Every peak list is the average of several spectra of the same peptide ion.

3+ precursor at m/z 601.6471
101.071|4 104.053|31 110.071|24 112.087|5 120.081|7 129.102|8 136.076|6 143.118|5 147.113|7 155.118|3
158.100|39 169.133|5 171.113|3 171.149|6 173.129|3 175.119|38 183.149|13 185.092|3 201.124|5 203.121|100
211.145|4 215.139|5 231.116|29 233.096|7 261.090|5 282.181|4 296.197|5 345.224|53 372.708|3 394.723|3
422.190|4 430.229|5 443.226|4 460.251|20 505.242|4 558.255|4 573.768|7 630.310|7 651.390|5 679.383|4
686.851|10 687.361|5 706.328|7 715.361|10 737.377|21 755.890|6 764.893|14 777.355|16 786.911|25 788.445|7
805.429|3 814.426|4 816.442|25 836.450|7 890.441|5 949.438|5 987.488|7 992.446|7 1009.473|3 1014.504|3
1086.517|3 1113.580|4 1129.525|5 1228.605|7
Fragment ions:
y1: 175.12
y3: 345.22
y4: 460.25
y9: 1009.47
y9²⁺: 505.24
y10²⁺: 573.77
y11²⁺: 630.31
y12²⁺: 686.85
y13²⁺: 737.38
y14²⁺: 786.91
y15²⁺: 836.45
b2: 231.12
y4-NH3: 443.23
y9-NH3: 992.45
a2: 203.12
internal GL-CO: 143.12
internal GL: 171.11
internal VT-CO: 173.13
internal PI-CO: 183.15
internal VT: 201.12
internal PI: 211.15
internal TL: 215.14
internal PIA: 282.18
immonium M: 104.05
immonium H: 110.07
immonium R-NH3: 112.09
y12²⁺ iso1: 687.36
Proposed sequence: MVVTLIHPIAMDDGLR plus a sodium ion in place of a proton (+21.982 Da), site not determined
Estimated probability: 99%
Alternatives: none

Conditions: The biological material was derived from Escherichia coli. Fragmentation was done with HCD.